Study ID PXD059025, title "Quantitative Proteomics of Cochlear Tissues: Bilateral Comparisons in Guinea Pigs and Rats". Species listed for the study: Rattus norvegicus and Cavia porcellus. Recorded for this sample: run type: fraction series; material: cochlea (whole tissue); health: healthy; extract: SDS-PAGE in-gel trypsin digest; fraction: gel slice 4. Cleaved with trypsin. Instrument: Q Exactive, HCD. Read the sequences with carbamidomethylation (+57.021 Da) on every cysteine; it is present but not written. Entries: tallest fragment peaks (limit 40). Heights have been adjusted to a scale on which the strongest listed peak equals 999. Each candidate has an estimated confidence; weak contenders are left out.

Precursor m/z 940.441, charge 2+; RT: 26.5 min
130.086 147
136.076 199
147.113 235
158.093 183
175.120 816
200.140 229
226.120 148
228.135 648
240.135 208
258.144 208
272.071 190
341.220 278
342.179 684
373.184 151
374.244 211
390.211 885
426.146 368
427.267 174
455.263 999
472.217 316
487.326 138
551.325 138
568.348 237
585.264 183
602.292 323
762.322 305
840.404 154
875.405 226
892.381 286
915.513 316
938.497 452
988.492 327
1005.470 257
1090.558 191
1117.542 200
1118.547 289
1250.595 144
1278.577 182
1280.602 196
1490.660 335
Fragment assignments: 136.076 Imm-Y, 158.093 y1-NH3, 175.120 y1, 373.184 y3-NH3, 390.211 y3, 472.217 b4, 585.264 y5-NH3, 602.292 y5, 762.322 y6, 840.404 y13 2+, 875.405 y7, 892.381 b7, 988.492 y8, 1005.470 b8, 1090.558 a9, 1117.542 y9, 1118.547 b9, 1250.595 a10, 1278.577 b10, 1280.602 y10, 1490.660 b12
Best match: AERDQYELLCPDNTR
Estimated confidence: 99%
Mods: only the fixed ones; Chemical formula: C77H122N24O29S; Theoretical neutral mass: 1878.8530 Da; Cleavages seen: 10 of 14; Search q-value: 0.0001; Protein's organism: Cavia porcellus; Measured neutral mass: 1878.867 Da; Order not shown by the fragments: A1-E2, R3-D4, P11-D12, N13-T14